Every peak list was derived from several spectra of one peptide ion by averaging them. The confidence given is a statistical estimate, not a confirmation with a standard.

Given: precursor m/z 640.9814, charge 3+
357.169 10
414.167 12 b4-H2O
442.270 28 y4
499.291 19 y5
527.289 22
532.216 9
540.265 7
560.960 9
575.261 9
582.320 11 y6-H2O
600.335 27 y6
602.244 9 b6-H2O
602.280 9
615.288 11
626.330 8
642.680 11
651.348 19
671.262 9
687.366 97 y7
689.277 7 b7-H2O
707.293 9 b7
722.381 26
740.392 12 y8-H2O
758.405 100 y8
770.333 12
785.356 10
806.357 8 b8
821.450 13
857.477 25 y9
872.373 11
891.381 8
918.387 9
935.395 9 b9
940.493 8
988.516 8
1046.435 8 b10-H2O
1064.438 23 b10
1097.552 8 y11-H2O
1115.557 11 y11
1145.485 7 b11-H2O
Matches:
- SSWATSSVEEVASTGPGIR | very strong, 99%
Modifications: none | Chemical formula: C81H129N23O31 | Intensity explained: 64% | Protein match: Glycolate oxidase 1 (GO1, A0A3L6E0R4) | Protein's organism: Zea mays | Order not fixed by the main ion series: S1-S7, P16-R19

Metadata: Biological source: Zea mays. Note that fragmentation was by CID.